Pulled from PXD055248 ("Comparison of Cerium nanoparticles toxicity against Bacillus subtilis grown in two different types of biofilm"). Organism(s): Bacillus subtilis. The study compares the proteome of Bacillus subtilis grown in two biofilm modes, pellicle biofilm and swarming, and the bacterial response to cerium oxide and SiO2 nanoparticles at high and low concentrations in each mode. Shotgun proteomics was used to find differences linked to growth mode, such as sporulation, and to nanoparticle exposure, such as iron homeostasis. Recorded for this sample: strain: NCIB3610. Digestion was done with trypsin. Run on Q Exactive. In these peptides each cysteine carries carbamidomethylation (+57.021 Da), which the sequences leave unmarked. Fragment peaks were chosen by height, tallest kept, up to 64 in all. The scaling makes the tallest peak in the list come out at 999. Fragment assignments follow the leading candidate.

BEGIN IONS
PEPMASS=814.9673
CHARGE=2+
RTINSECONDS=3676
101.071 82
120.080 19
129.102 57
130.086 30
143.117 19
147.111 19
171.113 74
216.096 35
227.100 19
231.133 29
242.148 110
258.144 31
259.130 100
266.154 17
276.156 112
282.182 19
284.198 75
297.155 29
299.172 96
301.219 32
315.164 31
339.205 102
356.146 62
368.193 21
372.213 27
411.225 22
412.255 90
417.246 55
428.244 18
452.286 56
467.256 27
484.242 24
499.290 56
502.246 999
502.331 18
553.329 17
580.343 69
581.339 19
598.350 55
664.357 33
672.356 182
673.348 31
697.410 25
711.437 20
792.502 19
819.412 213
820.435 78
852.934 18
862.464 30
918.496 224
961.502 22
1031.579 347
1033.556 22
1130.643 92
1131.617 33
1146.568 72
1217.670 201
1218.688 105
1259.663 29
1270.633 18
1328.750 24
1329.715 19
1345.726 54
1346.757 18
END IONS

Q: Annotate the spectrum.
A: y4 at 502.246, y9 at 1031.579, y8 at 918.496, y7 at 819.412, y11 at 1217.670, y6 at 672.356, y2 at 276.156, internal IQ at 242.148, y2-NH3 at 259.130, internal GIQ at 299.172, y10 at 1130.643, b4 at 412.255, imm Q at 101.071, b3 at 284.198, b2 at 171.113, b6-H2O at 580.343, internal PEE at 356.146, y1-H2O at 129.102, b5 at 499.290, b6 at 598.350, internal IVFG at 417.246, y12 at 1345.726, internal QS at 216.096, y12-H2O++ at 664.357, internal QSV at 315.164, y2-H2O at 258.144, y1-NH3 at 130.086, internal QSV-H2O at 297.155, y4-H2O at 484.242, b7 at 711.437, internal PE at 227.100, b8-H2O at 792.502, imm F at 120.080, a2 at 143.117, y1 at 147.111, b6-NH3 at 581.339

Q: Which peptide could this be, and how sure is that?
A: LGIQSVIVFGIPEEK 0.99

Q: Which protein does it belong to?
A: Delta-aminolevulinic acid dehydratase (hemB, P30950), residues 71 to 85.

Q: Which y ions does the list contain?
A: y1, y2, y4, y6, y7, y8, y9, y10, y11 and y12.

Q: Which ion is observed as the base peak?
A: The peak at m/z 502.246 comes from y4, that is, the last 4 residues (PEEK), charge 1+.

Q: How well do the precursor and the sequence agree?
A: The computed m/z is 814.9665; the error is therefore +0.9 ppm.